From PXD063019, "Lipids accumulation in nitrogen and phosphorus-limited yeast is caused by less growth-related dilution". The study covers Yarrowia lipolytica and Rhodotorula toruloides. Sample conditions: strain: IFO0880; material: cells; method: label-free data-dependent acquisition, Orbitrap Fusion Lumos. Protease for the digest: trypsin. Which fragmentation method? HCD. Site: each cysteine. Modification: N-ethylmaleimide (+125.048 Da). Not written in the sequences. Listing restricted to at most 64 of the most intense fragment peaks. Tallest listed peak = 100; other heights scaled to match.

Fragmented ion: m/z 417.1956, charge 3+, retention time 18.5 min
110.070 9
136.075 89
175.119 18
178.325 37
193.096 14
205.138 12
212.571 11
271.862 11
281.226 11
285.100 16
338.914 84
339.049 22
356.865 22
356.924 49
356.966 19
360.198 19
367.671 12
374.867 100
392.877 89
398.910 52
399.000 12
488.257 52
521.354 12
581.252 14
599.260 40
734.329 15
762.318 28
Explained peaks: 175.119 y1; 360.198 y3; 488.257 y5; 285.100 b2; 599.260 b6; 762.318 b7; 581.252 b6-H2O; 734.329 a7; 110.070 imm H; 136.075 imm Y
Likeliest peptide: M[+15.9949]HSLGGYAGGQR
Estimated probability: 90%
PTMs: oxidation on M1
Elemental formula: C51H80N18O17S
Monoisotopic mass: 1248.5670 Da
Mass error: -1.6 ppm
Explained intensity: 35%
Cleavages seen: 5 of 11
Neutral mass: 1248.565 Da